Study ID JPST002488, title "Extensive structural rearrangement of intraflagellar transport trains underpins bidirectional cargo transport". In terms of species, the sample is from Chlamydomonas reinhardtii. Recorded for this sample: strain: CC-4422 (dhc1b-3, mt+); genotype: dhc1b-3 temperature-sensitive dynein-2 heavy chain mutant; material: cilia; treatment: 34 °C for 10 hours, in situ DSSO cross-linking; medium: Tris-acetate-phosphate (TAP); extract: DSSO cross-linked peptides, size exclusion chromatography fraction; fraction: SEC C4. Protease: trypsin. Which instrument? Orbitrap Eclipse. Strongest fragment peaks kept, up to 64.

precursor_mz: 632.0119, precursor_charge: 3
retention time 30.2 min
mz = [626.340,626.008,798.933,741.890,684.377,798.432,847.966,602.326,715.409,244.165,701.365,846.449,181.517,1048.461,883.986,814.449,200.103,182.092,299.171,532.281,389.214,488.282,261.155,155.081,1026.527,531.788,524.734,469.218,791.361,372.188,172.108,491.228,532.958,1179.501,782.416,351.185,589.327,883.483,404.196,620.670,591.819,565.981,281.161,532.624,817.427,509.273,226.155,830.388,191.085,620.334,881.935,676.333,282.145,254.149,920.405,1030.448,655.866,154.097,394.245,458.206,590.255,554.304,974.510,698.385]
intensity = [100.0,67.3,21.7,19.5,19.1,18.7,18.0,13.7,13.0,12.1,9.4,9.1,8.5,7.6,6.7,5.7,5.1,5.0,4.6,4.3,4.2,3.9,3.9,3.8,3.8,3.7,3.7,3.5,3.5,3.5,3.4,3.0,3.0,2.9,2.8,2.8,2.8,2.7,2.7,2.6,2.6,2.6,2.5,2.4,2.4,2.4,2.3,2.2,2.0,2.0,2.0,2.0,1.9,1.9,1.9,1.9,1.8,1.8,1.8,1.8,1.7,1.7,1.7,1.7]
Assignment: QAVLDGKRPDIPLSC(+57.02)PK
Confidence in the match: firm, 99%
Modified residues: carbamidomethylation on C15
Formula: C82H140N24O25S
Precursor mass error: -0.2 ppm
Intensity explained: 74%
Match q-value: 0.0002
From protein: Protein kinase domain-containing protein (CHLRE_08g384900v5, A0A2K3DIA9)
Species: Chlamydomonas reinhardtii
Precursor neutral mass: 1893.014 Da
Order not shown by the fragments: P9-D10, P12-L13, P16-K17
Peak annotations:
| m/z | ion |
|---|---|
| 626.340 | prec-NH3^3 |
| 626.008 | prec-H2O^3 |
| 798.933 | y14^2 iso1 |
| 741.890 | y13^2 |
| 684.377 | y12^2 |
| 798.432 | y14^2 |
| 847.966 | y15^2 |
| 244.165 | y2 |
| 701.365 | y6 |
| 814.449 | y7 |
| 200.103 | b2 |
| 182.092 | b2-H2O |
| 299.171 | b3 |
| 532.281 | b10-NH3^2 |
| 1026.527 | y9 |
| 531.788 | b10-H2O^2 |
| 172.108 | a2 |
| 491.228 | y4 |
| 532.958 | y14^3 iso1 |
| 351.185 | y6^2 |
| 589.327 | y16^3 |
| 883.483 | y16^2 |
| 404.196 | y3 |
| 591.819 | y10^2 |
| 281.161 | b3-H2O |
| 532.624 | y14^3 |
| 817.427 | b15-NH3^2 |
| 509.273 | b5-H2O |
| 226.155 | y2-H2O |
| 282.145 | b3-NH3 |
| 655.866 | y11^2 |
| 394.245 | b4-H2O |
| 458.206 | internal PLSC(+57.02) |